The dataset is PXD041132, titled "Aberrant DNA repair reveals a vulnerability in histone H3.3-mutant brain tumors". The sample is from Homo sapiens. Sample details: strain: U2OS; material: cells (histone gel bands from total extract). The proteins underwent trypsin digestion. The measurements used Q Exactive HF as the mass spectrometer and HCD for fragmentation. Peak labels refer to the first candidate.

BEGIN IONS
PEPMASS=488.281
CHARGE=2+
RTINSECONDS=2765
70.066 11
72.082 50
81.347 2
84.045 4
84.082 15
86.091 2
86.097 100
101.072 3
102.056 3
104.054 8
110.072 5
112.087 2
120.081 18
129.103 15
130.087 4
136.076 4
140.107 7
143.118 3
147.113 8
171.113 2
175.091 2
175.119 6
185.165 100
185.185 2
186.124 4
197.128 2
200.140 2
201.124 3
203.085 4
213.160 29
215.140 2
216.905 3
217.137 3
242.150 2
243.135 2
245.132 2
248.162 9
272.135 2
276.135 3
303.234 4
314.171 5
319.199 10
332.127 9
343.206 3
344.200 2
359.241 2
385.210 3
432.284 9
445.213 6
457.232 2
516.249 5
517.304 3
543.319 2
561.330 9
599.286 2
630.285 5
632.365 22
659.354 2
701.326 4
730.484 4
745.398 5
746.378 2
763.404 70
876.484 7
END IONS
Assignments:
ion	m/z
y1+ +K	147.113
y2+ +T	248.162
y3+ +A	319.199
y4+ +L	432.284
y5+ +E	561.330
y6+ +A	632.365
y7+ +M	763.404
y8+ +I	876.484
b2+ +VI	213.160
b3+ +M	344.200
y1-H2O+	129.103
y1-NH3+	130.087
y5-H2O+	543.319
y7-H2O+	745.398
y7-NH3+	746.378
a2+	185.165
int. MA-CO	175.091
int. MA	203.085
int. EL-CO	215.140
int. IM-CO	217.137
int. EL	243.135
int. IM	245.132
int. AEL	314.171
int. MAE	332.127
int. AELA	385.210
int. IMAE	445.213
immonium V	72.082
immonium E-H2O	84.045
immonium K-NH3	84.082
immonium L/I	86.097
immonium E	102.056
immonium M	104.054
Best candidate: VIMAELATK (high, 99%)
Mods: none | Explained intensity: 81% | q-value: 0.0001 | From protein: Nicotinamide/nicotinic acid mononucleotide adenylyltransferase 1 (NMNAT1, Q9HAN9) | Location: 67-75 | Precursor neutral mass: 974.547 Da | Stretches of unproven order: none